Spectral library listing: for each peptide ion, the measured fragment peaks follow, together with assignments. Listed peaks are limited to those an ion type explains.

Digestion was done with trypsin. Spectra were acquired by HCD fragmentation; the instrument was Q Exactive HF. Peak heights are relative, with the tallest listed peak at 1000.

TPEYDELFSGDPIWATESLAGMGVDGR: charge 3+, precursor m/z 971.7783
mz[232.140] = 698 y2
mz[503.255] = 439 y5
mz[505.189] = 114 internal PEYD
mz[606.242] = 149 b5
mz[634.300] = 160 y6
mz[691.317] = 1000 y7
mz[735.286] = 163 b6
mz[762.355] = 956 y8
mz[848.363] = 186 b7
mz[875.450] = 325 y9
mz[962.475] = 501 y10
mz[977.432] = 145 b8-H2O
mz[995.439] = 136 b8
mz[1192.554] = 381 y12
mz[1254.519] = 344 b11
mz[1263.596] = 389 y13
mz[1464.647] = 346 b13
mz[1465.659] = 456 b13 iso1
Assignment confidence: near certain, 99%

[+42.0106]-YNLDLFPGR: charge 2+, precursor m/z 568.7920
mz[86.097] = 345 imm. L/I
mz[120.081] = 1000 imm. F
mz[136.076] = 31 imm. Y
mz[175.119] = 87 y1
mz[233.165] = 76 internal LF-CO
mz[261.160] = 54 internal LF
mz[292.130] = 121 a2
mz[320.124] = 220 b2
mz[405.214] = 62 a3
mz[433.208] = 62 b3
mz[476.262] = 434 y4
mz[704.372] = 376 y6
mz[817.453] = 157 y7
Assignment confidence: very likely, 85%
Could also be: [+42.0106]-YNLLDFPGR [long shot, 5%]

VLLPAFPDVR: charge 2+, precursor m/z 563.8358
mz[86.097] = 845 imm. L/I
mz[120.081] = 222 imm. F
mz[141.102] = 151 internal PA-CO
mz[158.092] = 17 y1-NH3
mz[169.097] = 381 internal PA
mz[175.119] = 155 y1
mz[185.165] = 669 a2
mz[213.160] = 1000 b2
mz[274.187] = 975 y2
mz[316.166] = 145 internal PAF
mz[326.245] = 32 b3
mz[360.156] = 49 internal FPD
mz[401.216] = 202 y7++
mz[457.761] = 17 y8++
mz[469.243] = 82 y4-NH3
mz[486.267] = 225 y4
mz[528.245] = 72 internal PAFPD
mz[633.336] = 219 y5
mz[704.372] = 225 y6
mz[784.398] = 34 y7-NH3
mz[801.425] = 891 y7
mz[914.511] = 95 y8
Assignment confidence: near certain, 99%

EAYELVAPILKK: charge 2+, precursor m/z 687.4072
mz[102.055] = 140 a1
mz[129.102] = 374 y1-H2O
mz[136.076] = 1000 imm. Y
mz[147.113] = 93 y1
mz[173.092] = 172 a2
mz[183.076] = 102 b2-H2O
mz[183.149] = 87 internal PI-CO
mz[201.087] = 284 b2
mz[211.144] = 132 internal PI
mz[235.107] = 79 internal AY
mz[242.186] = 150 internal LK
mz[243.133] = 64 internal EL
mz[265.118] = 109 internal YE-CO
mz[275.208] = 147 y2
mz[282.181] = 88 internal API
mz[293.113] = 439 internal YE
mz[324.228] = 132 internal PIL
mz[346.140] = 190 b3-H2O
mz[364.149] = 144 b3
mz[388.292] = 114 y3
mz[395.267] = 76 internal APIL
mz[406.197] = 108 internal YEL
mz[452.324] = 97 internal PILK
mz[475.182] = 144 b4-H2O
mz[493.192] = 95 b4
mz[598.428] = 402 y5
mz[669.466] = 370 y6
mz[768.534] = 402 y7
mz[881.619] = 343 y8
mz[1010.662] = 178 y9
Assignment confidence: near certain, 99%